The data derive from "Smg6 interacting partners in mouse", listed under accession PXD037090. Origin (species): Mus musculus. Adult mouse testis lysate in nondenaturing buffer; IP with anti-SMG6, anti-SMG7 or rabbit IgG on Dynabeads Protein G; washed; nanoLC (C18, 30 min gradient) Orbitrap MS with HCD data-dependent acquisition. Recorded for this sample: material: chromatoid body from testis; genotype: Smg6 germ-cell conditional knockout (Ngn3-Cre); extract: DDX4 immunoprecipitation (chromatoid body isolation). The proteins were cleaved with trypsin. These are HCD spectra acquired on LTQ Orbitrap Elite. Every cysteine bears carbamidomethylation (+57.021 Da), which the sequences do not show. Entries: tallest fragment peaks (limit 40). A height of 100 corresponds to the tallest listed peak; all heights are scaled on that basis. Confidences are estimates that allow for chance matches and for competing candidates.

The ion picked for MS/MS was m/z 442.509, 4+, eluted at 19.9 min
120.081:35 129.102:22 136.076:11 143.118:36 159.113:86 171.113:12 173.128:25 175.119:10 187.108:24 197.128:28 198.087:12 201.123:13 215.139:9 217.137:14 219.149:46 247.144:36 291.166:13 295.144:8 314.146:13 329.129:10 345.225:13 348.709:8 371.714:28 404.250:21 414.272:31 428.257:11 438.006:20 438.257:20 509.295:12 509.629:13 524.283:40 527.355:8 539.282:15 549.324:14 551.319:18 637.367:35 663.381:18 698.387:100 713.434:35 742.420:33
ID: QLSLDINKLPGDKLGR
P(correct): 99%
Monoisotopic mass: 1766.0050 Da
Backbone bonds with an ion: 8 of 15
Protein: Bromodomain testis-specific protein (Brdt, Q91Y44)
Protein positions: 513-528
Species: Mus musculus
Measured neutral mass: 1766.007 Da
Order taken from the database: Q1-L2, S3-L4, N7-K8, P10-K13, L14-G15
Marked peaks: y1 (175.12); y3 (345.23); y7 (742.42); y7²⁺ (371.71); y8²⁺ (428.26); y10²⁺ (549.32); y11³⁺ (404.25); y12²⁺ (663.38); y14³⁺ (509.30); b5-H2O (539.28); prec-H2O⁴⁺ (438.01); prec-NH3⁴⁺ (438.26); y14³⁺ M+1 (509.63)